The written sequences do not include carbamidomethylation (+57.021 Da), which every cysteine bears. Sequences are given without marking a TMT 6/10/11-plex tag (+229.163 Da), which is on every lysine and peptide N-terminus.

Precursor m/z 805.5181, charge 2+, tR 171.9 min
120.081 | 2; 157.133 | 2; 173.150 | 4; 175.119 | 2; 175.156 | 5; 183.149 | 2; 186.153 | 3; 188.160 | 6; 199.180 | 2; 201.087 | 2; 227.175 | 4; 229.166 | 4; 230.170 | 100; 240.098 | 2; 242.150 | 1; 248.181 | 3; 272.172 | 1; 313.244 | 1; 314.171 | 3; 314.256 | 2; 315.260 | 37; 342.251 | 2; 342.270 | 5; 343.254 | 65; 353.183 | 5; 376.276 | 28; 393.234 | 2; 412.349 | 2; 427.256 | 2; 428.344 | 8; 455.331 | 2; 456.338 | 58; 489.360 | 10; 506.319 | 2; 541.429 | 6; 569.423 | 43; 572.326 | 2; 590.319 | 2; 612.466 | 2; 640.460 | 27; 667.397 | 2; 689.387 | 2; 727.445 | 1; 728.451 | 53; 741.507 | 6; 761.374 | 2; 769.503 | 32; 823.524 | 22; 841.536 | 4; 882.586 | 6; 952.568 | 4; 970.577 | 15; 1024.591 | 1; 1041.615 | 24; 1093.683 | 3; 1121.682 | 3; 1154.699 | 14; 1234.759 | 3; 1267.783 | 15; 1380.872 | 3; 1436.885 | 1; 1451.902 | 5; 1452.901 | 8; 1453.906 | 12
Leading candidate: ILLAELE[Dehydrated]QLK
Reliability: 0.80
Also possible: none
Precursor neutral mass: 1609.022 Da
Interpreted peaks: 199.180 int(LL-28); 201.087 int(AE); 227.175 int(LL); 230.170 intact tag; 240.098 int(E[Dehydrated]Q); 242.150 int(QL); 314.171 int(LAE); 315.260 a1; 343.254 b1; 353.183 int(LE[Dehydrated]Q); 376.276 y1; 427.256 int(LLAE); 428.344 a2; 456.338 b2; 489.360 y2; 541.429 a3; 569.423 b3; 612.466 a4; 640.460 b4; 728.451 y4; 741.507 a5; 769.503 b5; 823.524 y5-18; 841.536 y5; 882.586 b6; 952.568 y6-18; 970.577 y6; 1024.591 y7-17; 1041.615 y7; 1093.683 a8; 1121.682 b8; 1154.699 y8; 1234.759 b9; 1267.783 y9

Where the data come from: This sample is of Homo sapiens origin. Protein cleavage by trypsin. Instrument used: Q Exactive. Fragmentation used: HCD.